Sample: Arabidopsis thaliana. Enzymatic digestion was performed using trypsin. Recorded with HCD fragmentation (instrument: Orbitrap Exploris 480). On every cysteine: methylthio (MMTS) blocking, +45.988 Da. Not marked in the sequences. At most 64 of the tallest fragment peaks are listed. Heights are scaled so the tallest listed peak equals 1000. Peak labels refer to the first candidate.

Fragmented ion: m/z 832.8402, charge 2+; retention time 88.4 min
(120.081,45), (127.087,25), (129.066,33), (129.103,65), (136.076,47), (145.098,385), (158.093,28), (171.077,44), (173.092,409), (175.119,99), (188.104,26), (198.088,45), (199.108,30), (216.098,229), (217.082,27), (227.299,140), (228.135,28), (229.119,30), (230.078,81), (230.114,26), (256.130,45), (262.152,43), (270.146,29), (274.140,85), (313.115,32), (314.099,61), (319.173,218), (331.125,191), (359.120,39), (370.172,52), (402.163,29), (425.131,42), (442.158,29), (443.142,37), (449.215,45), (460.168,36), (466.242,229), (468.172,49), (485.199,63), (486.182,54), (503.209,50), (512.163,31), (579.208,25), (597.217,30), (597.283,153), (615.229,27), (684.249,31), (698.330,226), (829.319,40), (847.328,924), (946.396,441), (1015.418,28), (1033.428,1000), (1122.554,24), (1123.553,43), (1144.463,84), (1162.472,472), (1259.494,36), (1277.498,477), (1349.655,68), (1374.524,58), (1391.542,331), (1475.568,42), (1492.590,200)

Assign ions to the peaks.
| m/z | ion |
|---|---|
| 120.08 | immonium F |
| 145.10 | a(2) |
| 158.09 | y(1)-NH3 |
| 173.09 | b(2) |
| 175.12 | y(1) |
| 188.10 | int(TN-CO) |
| 198.09 | int(TN-H2O) |
| 216.10 | int(TN) |
| 217.08 | int(ES) |
| 230.08 | int(ND) |
| 256.13 | b(3)-H2O |
| 262.15 | y(2) |
| 274.14 | b(3) |
| 313.12 | int(TND-H2O) |
| 319.17 | y(3) |
| 331.13 | int(TND) |
| 359.12 | int(NDE) |
| 370.17 | b(4)-H2O |
| 402.16 | int(ATND) |
| 449.22 | y(4)-NH3 |
| 460.17 | int(TNDE) |
| 466.24 | y(4) |
| 485.20 | b(5)-H2O |
| 486.18 | b(5)-NH3 |
| 503.21 | b(5) |
| 597.28 | y(5) |
| 615.23 | b(6)-NH3 |
| 698.33 | y(6) |
| 829.32 | y(7)-H2O |
| 847.33 | y(7) |
| 946.40 | y(8) |
| 1015.42 | y(9)-H2O |
| 1033.43 | y(9) |
| 1144.46 | y(10)-H2O |
| 1162.47 | y(10) |
| 1259.49 | y(11)-H2O |
| 1277.50 | y(11) |
| 1374.52 | y(12)-NH3 |
| 1391.54 | y(12) |
| 1475.57 | y(13)-NH3 |
| 1492.59 | y(13) |

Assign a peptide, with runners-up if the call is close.
TATNDESVCTMFGSR
Assignment confidence: 0.99

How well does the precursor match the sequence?
Theory gives m/z 832.8393; the error is then +1.1 ppm.

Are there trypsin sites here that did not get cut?
Missed cleavages: none.

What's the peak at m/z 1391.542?
The peak at m/z 1391.542 is assigned to y(12), which represents the last 12 residues (NDESVCTMFGSR), charge 1+.